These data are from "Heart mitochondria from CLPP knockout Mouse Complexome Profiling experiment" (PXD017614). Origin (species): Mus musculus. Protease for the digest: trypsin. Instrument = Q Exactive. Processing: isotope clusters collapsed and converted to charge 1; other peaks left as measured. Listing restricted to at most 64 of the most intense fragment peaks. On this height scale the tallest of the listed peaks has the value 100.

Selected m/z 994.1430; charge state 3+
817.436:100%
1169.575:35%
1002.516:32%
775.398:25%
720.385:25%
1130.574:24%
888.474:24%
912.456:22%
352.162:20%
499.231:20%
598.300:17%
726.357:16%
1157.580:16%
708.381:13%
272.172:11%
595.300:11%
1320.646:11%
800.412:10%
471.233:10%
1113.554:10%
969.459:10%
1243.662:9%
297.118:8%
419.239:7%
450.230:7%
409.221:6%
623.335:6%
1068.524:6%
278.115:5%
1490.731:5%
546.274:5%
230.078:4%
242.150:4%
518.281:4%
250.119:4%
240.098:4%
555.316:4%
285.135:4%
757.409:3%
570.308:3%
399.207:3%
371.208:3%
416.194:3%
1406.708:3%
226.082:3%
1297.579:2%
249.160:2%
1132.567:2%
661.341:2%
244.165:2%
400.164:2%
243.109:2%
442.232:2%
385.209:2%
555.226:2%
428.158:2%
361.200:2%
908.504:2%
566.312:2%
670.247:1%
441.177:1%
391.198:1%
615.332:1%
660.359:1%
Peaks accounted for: 817.436 y7; 1002.516 y9; 720.385 y6; 1130.574 y10; 888.474 y8; 352.162 b3; 499.231 b4; 598.300 b5; 726.357 b6; 272.172 y2; 800.412 y7-NH3; 471.233 a4; 1113.554 y10-NH3; 969.459 b8; 1243.662 y11; 419.239 y3; 409.221 y7++; 623.335 y5; 1068.524 b9; 278.115 internal-NY; 546.274 internal-PPGFF; 230.078 internal-DN; 242.150 internal-LQ; 250.119 b4++; 285.135 internal-HF; 570.308 a5; 400.164 internal-DHF; 243.109 internal-QN; 566.312 y4; 441.177 internal-YNY; 391.198 internal-NYL
ID: VDHFVQWGVDNYNYLQNAPPGFFPR
Probability correct: 0.99
Mods: none | Elemental formula: C141H190N36O37 | Theoretical neutral mass: 2979.4093 Da | Precursor error: -0.7 ppm | Cleavages seen: 16 of 24 | Measured neutral mass: 2979.407 Da